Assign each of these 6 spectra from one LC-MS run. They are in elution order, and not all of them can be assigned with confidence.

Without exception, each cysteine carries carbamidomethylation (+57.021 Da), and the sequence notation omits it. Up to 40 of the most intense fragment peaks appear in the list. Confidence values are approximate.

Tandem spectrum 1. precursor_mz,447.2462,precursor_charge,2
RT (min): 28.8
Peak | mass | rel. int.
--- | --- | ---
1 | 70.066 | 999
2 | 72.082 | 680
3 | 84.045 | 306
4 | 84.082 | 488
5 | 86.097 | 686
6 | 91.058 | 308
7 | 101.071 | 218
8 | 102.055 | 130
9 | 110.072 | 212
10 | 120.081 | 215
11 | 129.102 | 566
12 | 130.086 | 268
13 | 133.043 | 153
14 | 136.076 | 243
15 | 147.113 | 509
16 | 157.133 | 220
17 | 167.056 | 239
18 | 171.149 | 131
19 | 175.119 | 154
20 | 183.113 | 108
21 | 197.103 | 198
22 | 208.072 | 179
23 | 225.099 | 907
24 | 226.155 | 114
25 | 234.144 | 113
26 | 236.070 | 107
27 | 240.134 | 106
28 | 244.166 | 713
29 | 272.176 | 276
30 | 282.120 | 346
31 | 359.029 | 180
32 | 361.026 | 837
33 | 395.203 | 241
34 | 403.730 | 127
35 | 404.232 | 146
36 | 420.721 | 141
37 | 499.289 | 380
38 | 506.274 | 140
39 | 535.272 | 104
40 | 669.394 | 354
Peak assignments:
147.113  y1 +K
244.166  y2 +P
499.289  y5 +PAS
669.394  y7 +GI
403.730  y8^2+ +H
225.099  b2 +SH
282.120  b3 +G
395.203  b4 +I
129.102  y1-18
130.086  y1-17
226.155  y2-18
197.103  a2
70.066  Imm-P
84.082  Imm-K-17
86.097  Imm-L/I
110.072  Imm-H
Likeliest peptide: SHGIPASPK (almost certain, 99%)

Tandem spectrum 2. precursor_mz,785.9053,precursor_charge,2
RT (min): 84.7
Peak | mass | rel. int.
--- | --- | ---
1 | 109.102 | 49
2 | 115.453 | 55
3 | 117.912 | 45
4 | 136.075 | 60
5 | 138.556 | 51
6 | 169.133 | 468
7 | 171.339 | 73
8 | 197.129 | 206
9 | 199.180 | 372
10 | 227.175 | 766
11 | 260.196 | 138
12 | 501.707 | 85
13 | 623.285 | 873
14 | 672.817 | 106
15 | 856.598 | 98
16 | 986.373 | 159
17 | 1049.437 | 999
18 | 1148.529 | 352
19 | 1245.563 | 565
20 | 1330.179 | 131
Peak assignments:
260.196  y2 +LK
1049.437  y10
1245.563  y12 +PV
623.285  y12^2+
672.817  y13^2+ +V
227.175  b2 +LL
199.180  a2
169.133  internal VP-28
197.129  internal VP
Likeliest peptide: LLVPVN[Deamidated]GNDSADDLK (more likely than not, 65%); else LLVPVNGN[Deamidated]DSADDLK (less likely, 15%)
Too few site-determining ions to place the modification firmly.

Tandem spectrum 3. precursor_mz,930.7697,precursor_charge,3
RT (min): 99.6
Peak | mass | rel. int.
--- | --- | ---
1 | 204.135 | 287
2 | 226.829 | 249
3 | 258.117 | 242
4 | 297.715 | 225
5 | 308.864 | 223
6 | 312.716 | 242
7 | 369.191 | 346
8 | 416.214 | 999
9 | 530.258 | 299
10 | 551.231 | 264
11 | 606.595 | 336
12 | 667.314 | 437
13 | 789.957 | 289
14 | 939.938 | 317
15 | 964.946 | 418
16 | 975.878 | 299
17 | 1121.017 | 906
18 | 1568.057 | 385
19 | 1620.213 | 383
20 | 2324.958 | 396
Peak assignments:
204.135  y2 +GK
416.214  y4 +PN[Deamidated]
530.258  y5 +N
667.314  y6 +H
1121.017  y22^2+
369.191  b3-18
Likeliest peptide: VTWYEALNACSQSGGELASVHNPN[Deamidated]GK (about even, 60%)

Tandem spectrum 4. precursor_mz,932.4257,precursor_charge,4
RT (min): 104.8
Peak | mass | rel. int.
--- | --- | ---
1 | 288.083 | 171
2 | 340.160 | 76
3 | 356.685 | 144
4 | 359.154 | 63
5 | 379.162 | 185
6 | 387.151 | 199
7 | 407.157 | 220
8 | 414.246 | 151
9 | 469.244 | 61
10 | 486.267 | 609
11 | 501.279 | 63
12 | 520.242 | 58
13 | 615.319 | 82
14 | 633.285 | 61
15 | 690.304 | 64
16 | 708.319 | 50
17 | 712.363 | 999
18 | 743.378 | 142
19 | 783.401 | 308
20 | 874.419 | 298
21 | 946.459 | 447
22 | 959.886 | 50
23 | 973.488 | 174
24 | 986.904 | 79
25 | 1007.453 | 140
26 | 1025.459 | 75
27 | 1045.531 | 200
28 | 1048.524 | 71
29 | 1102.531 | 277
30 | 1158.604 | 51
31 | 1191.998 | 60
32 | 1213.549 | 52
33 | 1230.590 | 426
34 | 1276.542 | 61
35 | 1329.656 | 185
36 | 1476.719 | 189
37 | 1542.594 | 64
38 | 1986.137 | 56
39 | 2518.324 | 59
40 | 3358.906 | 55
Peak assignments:
486.267  y4
712.363  y6 +PE
356.685  y6^2+
783.401  y7 +A
946.459  y8 +Y
1045.531  y9 +V
874.419  y14^2+
407.157  b4
520.242  b5 +I
708.319  b7 +TS
1025.459  b10 +PGY
469.244  y4-17
690.304  b7-18
1007.453  b10-18
379.162  a4
340.160  internal PNQ
Likeliest peptide: DAGYITSPGYPQDYPSHQNCEWIVYAPEPNQK with an M+2 precursor (highly likely, 85%)

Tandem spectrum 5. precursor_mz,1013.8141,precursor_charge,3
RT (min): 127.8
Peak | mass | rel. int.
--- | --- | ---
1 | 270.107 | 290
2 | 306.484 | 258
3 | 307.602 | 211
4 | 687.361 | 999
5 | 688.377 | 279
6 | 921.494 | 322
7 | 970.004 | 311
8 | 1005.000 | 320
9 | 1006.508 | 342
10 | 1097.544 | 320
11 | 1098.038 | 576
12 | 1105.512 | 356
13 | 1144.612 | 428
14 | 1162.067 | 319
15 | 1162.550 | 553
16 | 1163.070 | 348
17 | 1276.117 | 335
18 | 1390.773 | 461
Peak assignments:
687.361  y7
1144.612  y11
1390.773  y13 +FV
1097.544  y21^2+
1162.067  y22^2+ +E
1276.117  y24^2+ +DL
270.107  b3-18
1098.038  y21^2+ iso1
Likeliest peptide: EASAEDLEDAACDSALFVIDKTPGLSADK with an M+1 precursor (about even, 60%)

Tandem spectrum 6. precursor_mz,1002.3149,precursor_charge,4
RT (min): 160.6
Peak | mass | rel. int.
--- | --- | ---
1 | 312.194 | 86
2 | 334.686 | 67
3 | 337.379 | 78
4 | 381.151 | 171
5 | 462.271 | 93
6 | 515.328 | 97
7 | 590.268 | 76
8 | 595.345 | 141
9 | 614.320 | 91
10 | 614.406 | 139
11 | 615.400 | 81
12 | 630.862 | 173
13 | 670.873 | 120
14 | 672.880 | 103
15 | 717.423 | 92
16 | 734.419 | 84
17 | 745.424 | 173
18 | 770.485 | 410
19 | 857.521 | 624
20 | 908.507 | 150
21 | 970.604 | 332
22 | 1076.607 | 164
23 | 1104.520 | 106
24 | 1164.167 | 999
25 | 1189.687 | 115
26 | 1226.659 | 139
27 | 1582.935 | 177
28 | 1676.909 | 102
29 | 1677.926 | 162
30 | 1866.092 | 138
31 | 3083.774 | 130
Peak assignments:
515.328  y4
614.406  y5 +V
770.485  y7 +GV
857.521  y8 +S
970.604  y9 +L
1582.935  y15
1866.092  y18 +PSV
1164.167  y23^2+
312.194  b3 +TPI
908.507  b9
1076.607  b11 +PA
1189.687  b12 +L
1676.909  b17
734.419  y14-18^2+
462.271  internal PPGPL
1677.926  b17 iso1
Likeliest peptide: TPIPTPSTLPALATVSEPPGPLPSVPVESSLLSGVVQVLR with an M+3 precursor (highly likely, 90%)

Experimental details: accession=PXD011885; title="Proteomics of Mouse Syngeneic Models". This sample is of Mus musculus origin. Sample conditions: strain: LLCsr; tumor type: lung cancer; extract: membrane-enriched fraction. For digestion, trypsin was used. The mass spectrometer used was Q Exactive, with HCD as the fragmentation method.